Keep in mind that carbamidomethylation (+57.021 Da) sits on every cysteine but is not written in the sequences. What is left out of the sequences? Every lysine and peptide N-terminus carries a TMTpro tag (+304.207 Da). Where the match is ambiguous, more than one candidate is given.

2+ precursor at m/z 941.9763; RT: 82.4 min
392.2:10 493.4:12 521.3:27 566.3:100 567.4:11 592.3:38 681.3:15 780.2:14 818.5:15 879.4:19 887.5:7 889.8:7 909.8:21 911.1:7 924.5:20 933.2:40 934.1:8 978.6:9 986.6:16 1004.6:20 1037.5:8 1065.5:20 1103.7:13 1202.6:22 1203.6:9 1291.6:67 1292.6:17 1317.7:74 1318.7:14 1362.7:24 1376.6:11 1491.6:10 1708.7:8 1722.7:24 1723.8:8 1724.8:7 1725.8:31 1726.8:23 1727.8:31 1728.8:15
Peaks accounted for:
y4 566.3
y5 681.3
y6 780.2
y7 879.4
y8 978.6
y9 1065.5
y11 1291.6
y12 1362.7
y13 1491.6
b1 392.2
b2 521.3
b3 592.3
b5 818.5
b7 1004.6
b8 1103.7
b9 1202.6
b10 1317.7
b13 1708.7
b6-H2O 887.5
b7-H2O 986.6
a2 493.4
precursor-H2O++ 933.2
y4 M+1 567.4
b9 M+1 1203.6
y11 M+1 1292.6
b10 M+1 1318.7
Candidate peptides: {"SEAPESVVVDYNNR": 0.99}
Chemical formula: C74[13C]7H128N20[15N]2O29
Error: -0.7 ppm
Matched intensity: 74%
Bond coverage: 10 of 13
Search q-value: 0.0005
Observed mass: 1881.938 Da
Residues the ladder does not order: P4-E5, Y11-N13

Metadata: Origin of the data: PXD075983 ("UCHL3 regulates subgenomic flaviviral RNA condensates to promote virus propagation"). Sampled organism(s): Homo sapiens. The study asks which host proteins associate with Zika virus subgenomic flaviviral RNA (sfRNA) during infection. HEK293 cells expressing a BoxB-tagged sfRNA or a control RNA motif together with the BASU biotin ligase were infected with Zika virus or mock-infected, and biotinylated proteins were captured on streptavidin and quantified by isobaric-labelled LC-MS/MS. The sample: strain: HEK293; material: streptavidin pulldown of cell lysate; extract: biotinylated proteins (BASU proximity labelling, streptavidin enrichment); mixed conditions: ZIKV sfRNA-BoxB or control RNA motif, Zika virus or mock infection. The protease here was trypsin. Fragmentation by CID; spectra measured on Q Exactive HF. MS2 resolution: low (0.5 m/z tolerance).